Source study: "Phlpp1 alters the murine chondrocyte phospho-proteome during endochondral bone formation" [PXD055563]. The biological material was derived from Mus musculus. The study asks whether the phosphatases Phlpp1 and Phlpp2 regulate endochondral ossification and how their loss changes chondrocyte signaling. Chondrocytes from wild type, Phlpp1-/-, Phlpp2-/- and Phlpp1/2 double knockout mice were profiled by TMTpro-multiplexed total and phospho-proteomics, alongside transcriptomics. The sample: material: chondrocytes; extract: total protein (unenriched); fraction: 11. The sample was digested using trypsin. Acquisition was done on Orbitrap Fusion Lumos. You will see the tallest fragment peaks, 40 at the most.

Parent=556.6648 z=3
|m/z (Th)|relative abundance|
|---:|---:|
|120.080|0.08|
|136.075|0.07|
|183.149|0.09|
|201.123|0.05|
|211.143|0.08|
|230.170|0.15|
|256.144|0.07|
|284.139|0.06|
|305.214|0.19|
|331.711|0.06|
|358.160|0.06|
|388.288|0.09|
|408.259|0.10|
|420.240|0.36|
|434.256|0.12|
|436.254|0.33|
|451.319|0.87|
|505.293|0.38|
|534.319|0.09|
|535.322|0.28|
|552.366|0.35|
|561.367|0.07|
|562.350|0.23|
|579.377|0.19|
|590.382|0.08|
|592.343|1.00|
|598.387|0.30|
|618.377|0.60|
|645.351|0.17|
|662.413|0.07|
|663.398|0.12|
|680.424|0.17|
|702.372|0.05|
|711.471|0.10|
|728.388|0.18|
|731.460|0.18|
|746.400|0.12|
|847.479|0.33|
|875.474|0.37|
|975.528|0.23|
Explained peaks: 451.319: y1 +K[TMTpro], 552.366: y2 +T, 680.424: y3 +Q, 436.254: b1 +[TMTpro]-M, 535.322: b2 +V, 592.343: b3 +G, 875.474: b5 +PW, 662.413: y3-H2O, 663.398: y3-NH3, 331.711: y3-H2O++, 408.259: a1, 847.479: a5, 256.144: internal PW-CO, 284.139: internal PW, 305.214: intact tag
Candidate sequences:
  [TMTpro]-MVGPWIQTK[TMTpro] (99%)
PTMs: a TMTpro tag on the N-terminus and a TMTpro tag on K9 | Calculated monoisotopic mass: 1666.9726 Da | Precursor mass error: -0.0 ppm | Intensity explained: 51% | Cleavages seen: 7 of 8 | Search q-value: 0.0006 | Taxon: Mus musculus | Neutral mass: 1666.973 Da | Specificity: one end was not made by the enzyme